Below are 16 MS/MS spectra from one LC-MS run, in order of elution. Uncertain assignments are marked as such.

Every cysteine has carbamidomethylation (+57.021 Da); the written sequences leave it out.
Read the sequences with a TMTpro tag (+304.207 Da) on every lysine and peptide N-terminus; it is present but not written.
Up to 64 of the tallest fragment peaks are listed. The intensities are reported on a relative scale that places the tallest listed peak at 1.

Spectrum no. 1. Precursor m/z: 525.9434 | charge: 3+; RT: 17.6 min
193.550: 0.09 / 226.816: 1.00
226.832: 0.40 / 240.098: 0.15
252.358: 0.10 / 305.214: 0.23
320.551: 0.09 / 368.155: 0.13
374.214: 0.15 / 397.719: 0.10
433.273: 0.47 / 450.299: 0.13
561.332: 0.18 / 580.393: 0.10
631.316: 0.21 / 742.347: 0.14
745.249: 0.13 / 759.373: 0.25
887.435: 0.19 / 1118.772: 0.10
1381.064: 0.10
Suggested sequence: QQQQQQEQAR
Match probability: 0.99
Alternative assignments: nothing close
Monoisotopic mass: 1574.8086 Da | Backbone bonds with an ion: 6 of 9 | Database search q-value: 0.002
Annotated peaks: 433.273 = b1, 759.373 = y6, 305.214 = tag ion, 631.316 = y5, 887.435 = y7, 561.332 = b2, 374.214 = y3, 742.347 = y6-NH3

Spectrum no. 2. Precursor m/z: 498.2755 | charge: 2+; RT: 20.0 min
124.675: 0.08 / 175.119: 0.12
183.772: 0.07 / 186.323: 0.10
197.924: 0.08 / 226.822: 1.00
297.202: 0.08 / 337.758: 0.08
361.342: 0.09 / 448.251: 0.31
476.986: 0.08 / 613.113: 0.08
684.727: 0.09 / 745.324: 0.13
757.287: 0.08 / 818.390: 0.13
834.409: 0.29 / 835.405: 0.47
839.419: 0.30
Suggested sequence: no peptide assigned

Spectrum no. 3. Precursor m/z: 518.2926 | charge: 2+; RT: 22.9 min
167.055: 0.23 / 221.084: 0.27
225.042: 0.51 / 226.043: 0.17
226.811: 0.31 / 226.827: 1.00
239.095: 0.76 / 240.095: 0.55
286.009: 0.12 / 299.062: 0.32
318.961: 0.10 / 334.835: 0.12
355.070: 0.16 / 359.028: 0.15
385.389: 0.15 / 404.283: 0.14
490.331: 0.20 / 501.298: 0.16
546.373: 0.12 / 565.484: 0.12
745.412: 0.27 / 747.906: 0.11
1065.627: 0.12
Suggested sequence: no confident match

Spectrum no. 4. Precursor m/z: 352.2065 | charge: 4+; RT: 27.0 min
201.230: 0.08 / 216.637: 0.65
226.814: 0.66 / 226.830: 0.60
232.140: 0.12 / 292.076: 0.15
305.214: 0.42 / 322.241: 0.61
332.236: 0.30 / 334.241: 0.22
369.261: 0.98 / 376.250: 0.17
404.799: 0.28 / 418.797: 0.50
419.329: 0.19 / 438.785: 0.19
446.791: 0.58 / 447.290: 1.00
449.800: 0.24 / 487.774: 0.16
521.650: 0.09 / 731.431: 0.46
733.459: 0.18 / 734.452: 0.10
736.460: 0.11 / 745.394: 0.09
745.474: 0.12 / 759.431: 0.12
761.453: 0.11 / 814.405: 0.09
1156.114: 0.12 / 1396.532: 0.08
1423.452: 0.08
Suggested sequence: no reliable match

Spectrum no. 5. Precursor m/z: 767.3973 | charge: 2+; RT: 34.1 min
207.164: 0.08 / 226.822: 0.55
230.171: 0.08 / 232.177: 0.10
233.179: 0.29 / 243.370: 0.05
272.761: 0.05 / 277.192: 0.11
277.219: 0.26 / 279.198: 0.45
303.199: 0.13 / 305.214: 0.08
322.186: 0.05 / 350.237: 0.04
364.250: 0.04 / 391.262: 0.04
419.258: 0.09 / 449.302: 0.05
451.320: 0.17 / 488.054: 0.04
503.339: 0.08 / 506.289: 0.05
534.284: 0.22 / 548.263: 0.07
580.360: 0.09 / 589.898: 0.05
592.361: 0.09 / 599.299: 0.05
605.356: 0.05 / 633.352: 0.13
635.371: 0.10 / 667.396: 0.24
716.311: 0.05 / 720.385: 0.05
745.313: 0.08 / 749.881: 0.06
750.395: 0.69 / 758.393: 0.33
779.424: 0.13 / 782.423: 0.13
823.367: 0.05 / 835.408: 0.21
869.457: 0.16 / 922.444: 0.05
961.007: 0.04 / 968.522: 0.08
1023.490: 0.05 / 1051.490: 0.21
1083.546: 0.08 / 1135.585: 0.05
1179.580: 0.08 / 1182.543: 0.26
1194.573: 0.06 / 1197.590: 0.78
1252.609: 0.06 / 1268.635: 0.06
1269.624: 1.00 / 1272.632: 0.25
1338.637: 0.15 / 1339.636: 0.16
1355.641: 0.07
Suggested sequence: unidentified

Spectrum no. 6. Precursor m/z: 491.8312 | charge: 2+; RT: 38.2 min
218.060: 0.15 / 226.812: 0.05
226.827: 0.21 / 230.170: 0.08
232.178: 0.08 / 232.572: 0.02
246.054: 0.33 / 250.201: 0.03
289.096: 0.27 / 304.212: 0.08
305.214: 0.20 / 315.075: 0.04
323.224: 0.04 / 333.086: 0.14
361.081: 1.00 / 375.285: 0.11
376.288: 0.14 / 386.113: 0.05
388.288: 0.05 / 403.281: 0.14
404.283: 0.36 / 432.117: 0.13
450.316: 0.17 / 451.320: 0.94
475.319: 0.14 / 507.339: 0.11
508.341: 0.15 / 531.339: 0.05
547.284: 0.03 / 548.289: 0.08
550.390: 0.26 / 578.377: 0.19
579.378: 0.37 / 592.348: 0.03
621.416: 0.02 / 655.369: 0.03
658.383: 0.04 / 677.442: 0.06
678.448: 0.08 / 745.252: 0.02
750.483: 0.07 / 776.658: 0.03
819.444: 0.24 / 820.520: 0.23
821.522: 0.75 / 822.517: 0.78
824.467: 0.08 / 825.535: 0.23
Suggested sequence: unidentified

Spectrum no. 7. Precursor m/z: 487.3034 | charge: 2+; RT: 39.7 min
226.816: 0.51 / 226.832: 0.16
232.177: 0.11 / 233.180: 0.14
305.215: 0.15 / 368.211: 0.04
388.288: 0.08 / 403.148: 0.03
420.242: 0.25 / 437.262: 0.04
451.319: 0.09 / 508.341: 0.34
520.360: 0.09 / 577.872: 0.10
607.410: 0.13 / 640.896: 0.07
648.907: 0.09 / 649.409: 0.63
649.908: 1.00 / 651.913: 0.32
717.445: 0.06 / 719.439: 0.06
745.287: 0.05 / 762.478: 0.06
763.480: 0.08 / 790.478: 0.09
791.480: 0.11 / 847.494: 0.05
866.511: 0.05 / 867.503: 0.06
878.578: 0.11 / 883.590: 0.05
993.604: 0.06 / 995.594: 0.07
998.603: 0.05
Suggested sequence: no peptide assigned

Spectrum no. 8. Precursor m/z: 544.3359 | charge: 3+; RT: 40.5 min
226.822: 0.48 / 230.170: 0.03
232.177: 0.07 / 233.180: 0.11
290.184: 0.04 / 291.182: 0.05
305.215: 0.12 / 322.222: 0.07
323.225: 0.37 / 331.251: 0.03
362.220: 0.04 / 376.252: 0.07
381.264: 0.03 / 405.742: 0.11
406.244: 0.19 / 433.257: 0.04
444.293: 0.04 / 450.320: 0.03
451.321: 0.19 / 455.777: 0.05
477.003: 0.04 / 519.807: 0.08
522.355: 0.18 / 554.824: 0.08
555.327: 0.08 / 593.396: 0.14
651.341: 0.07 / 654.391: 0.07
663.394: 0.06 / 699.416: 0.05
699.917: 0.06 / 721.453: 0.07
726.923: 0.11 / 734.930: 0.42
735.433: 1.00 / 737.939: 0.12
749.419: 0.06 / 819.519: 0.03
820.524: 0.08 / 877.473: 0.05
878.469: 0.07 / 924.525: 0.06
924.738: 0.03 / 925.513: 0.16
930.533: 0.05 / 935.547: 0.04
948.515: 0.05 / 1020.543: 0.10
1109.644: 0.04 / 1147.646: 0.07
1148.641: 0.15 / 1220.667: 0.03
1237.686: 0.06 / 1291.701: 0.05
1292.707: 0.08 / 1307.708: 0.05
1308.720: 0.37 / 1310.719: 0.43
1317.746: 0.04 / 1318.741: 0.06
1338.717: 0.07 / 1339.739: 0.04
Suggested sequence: no confident match

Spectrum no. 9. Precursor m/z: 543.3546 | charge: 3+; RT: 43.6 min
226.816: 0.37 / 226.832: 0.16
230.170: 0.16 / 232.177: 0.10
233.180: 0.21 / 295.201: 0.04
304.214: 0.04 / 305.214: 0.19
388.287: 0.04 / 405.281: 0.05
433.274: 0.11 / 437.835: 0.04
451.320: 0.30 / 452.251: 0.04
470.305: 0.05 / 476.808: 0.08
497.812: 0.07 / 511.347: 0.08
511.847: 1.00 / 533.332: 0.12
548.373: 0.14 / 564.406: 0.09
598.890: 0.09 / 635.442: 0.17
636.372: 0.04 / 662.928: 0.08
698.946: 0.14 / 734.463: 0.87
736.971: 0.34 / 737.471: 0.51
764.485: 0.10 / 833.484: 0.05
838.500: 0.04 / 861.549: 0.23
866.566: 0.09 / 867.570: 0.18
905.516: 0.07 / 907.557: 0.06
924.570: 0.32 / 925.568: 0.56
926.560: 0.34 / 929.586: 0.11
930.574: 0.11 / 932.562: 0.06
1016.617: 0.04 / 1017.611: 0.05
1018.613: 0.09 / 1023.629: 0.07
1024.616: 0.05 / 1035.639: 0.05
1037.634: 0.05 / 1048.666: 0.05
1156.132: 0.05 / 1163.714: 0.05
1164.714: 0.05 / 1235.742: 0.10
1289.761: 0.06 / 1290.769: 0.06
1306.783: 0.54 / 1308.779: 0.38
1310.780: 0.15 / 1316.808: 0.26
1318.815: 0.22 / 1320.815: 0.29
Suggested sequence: none found

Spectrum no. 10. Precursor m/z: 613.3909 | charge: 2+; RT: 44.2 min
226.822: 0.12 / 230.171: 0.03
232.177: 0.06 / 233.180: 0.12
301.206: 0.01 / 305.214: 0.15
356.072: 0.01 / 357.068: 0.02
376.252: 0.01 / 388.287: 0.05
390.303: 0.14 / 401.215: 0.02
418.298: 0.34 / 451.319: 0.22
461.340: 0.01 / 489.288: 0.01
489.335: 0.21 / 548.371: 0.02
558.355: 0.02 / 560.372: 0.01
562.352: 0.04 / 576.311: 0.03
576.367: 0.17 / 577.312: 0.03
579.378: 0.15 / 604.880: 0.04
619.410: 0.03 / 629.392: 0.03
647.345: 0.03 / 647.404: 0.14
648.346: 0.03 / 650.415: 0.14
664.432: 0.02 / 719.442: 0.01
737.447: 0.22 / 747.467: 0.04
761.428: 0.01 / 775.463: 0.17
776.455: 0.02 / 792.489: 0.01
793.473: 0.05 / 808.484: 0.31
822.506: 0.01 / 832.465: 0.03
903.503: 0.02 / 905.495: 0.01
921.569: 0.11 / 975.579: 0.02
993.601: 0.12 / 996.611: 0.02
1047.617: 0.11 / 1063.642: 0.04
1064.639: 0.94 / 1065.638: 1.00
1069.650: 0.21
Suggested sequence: none found

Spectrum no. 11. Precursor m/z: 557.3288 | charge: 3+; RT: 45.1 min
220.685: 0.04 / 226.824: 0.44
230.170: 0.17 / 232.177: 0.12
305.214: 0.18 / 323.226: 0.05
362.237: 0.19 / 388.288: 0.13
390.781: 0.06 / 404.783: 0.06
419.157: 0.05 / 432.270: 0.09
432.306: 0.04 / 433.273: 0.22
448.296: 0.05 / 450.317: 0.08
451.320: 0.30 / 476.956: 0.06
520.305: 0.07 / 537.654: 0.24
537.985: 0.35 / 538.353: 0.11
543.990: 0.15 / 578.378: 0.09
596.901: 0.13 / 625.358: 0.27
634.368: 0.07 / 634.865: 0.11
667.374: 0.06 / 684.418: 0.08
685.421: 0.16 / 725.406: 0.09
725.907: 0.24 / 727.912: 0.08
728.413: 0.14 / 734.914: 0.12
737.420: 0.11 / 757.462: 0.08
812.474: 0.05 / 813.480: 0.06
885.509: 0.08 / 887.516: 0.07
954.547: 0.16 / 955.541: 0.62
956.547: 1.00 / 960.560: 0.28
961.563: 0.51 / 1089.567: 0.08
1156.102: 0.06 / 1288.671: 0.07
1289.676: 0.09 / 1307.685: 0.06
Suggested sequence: none found

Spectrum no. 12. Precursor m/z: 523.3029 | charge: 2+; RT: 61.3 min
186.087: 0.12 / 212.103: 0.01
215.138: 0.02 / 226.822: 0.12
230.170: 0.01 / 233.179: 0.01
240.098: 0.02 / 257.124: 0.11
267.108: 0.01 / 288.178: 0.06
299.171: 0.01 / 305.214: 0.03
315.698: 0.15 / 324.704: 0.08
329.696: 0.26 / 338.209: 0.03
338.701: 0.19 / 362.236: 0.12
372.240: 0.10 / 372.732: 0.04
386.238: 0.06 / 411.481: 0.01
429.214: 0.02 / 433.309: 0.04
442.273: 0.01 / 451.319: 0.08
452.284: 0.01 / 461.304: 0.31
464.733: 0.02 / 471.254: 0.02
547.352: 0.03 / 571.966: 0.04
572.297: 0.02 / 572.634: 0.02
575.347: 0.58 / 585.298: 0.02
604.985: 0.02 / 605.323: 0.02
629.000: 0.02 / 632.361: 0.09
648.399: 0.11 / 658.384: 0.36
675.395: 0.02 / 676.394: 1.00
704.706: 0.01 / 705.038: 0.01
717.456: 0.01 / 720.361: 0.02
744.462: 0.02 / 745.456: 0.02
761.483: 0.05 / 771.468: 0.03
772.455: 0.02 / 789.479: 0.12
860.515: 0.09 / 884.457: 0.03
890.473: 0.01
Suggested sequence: no reliable match

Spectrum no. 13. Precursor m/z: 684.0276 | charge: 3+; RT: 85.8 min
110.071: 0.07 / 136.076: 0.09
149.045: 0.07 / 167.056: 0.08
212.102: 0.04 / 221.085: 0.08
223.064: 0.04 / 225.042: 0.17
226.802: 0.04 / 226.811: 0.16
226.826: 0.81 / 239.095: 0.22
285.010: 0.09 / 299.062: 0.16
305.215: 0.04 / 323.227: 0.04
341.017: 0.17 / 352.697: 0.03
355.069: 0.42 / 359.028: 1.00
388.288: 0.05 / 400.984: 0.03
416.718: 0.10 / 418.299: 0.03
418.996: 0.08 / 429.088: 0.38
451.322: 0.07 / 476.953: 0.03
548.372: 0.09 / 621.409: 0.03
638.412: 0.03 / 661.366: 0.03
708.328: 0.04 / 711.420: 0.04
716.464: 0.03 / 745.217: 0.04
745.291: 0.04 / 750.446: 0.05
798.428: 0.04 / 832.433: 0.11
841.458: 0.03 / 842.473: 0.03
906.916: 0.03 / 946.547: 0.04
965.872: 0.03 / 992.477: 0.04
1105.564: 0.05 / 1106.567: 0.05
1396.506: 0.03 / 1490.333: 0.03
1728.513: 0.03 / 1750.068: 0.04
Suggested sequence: GPMANGIINAVFQEER
Match probability: 0.75
Alternative assignments: nothing close
Annotated peaks: 832.433 = b6, 1106.567 = y9 isotope, 1105.564 = y9, 992.477 = y8, 708.328 = y5, 305.215 = tag ion, 661.366 = b4

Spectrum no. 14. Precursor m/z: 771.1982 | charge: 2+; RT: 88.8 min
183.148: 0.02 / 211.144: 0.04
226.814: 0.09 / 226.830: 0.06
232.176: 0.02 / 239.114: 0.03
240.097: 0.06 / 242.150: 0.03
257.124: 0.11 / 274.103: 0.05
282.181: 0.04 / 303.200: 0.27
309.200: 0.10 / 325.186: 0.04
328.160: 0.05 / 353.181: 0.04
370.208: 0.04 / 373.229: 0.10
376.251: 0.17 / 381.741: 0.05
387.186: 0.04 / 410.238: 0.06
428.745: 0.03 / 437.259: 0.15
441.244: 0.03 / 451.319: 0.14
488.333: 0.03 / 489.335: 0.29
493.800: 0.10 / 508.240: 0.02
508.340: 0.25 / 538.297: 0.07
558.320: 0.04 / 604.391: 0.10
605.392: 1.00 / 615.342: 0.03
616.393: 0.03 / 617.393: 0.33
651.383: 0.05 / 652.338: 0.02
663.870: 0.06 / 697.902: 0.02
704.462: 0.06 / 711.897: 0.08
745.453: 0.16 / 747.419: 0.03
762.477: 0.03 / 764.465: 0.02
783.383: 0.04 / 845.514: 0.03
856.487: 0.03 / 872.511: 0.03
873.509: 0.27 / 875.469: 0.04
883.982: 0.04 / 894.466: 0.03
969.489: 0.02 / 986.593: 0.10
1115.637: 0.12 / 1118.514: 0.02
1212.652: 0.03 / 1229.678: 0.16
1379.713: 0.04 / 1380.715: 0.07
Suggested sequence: unassigned

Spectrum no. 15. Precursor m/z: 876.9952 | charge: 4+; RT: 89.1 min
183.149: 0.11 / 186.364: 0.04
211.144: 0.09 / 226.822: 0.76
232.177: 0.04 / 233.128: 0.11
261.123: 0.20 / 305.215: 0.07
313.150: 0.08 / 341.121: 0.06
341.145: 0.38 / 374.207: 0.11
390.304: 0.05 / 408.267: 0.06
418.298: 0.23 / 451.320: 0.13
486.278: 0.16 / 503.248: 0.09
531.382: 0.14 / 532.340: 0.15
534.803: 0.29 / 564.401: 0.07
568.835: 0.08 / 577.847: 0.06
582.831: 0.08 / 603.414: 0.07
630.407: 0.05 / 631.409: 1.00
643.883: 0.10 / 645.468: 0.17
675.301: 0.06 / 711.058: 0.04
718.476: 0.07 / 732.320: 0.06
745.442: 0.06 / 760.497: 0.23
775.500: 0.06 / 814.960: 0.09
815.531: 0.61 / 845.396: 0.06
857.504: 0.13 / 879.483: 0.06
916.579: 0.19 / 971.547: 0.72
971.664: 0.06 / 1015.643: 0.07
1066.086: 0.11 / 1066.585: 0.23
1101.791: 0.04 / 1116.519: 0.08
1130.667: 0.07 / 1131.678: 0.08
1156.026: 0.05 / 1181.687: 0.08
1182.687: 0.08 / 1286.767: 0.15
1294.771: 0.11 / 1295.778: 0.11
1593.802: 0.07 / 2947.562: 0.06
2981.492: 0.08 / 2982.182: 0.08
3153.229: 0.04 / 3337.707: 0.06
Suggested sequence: unassigned

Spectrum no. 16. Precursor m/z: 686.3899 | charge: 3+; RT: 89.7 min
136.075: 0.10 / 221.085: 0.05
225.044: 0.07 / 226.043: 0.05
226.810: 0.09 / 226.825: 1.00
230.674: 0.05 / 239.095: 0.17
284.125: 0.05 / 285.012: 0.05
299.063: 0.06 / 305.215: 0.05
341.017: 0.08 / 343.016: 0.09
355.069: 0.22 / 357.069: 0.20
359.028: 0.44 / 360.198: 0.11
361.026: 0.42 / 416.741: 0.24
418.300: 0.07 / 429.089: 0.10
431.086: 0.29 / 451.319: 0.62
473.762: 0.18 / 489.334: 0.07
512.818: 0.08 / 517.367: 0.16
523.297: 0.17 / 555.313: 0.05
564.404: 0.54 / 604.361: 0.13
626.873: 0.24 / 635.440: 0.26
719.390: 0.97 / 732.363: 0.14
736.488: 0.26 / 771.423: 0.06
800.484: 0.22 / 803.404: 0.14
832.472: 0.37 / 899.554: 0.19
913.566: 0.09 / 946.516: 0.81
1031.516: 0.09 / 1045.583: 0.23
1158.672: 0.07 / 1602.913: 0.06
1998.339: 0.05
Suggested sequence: none found
Some peaks fit a peptide that may have been co-isolated: LADDINVLYTAIK (3+, m/z 686.41): 451.319 = y1, 489.334 = b2, 564.404 = y2, 604.361 = b3, 635.440 = y3, 719.390 = b4, 736.488 = y4, 832.472 = b5, 899.554 = y5, 946.516 = b6, 1045.583 = b7, 1158.672 = b8

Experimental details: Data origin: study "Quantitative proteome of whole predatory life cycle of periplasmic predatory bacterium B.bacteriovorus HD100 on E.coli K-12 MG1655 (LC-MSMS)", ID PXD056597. This one is from Bdellovibrio bacteriovorus HD100. Sample details: strain: HD100 and K-12 MG1655; material: cell pellet; genotype: wild type; medium: Ca/HEPES buffer. Proteins were cut into peptides with trypsin. MS used: Orbitrap Fusion Lumos.